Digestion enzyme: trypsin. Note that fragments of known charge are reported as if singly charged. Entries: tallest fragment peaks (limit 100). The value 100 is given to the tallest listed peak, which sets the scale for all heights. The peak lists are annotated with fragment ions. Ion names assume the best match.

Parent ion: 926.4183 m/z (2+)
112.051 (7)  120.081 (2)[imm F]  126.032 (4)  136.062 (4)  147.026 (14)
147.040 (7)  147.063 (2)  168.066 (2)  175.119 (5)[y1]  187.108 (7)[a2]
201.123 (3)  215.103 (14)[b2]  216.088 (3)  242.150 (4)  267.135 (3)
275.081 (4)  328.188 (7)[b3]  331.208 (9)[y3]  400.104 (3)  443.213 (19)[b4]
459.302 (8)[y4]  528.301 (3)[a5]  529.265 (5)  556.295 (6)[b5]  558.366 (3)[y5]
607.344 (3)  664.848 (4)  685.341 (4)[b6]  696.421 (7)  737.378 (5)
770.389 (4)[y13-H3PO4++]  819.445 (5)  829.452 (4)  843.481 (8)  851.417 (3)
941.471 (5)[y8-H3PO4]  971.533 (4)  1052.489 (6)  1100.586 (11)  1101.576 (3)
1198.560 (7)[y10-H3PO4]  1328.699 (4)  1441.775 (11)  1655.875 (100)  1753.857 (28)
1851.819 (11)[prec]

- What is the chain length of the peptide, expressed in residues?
  The peptide has 15 residues.

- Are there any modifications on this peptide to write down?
  Yes. On the peptide: phosphorylation on S9 and phosphorylation on S10.

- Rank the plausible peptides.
  DVLDIEQFS[Phospho]S[Phospho]VKGVR
Match probability: 0.99

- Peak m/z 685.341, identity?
  m/z 685.341: b6, the first 6 residues (DVLDIE), charge 1+.

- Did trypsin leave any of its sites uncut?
  missed=1; after K12.

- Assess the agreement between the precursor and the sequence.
  Using the theoretical m/z of 926.4181, one obtains an error of +0.2 ppm.

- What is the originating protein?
  G protein-coupled receptor kinase (A0A913XMY9), residues 483 to 497.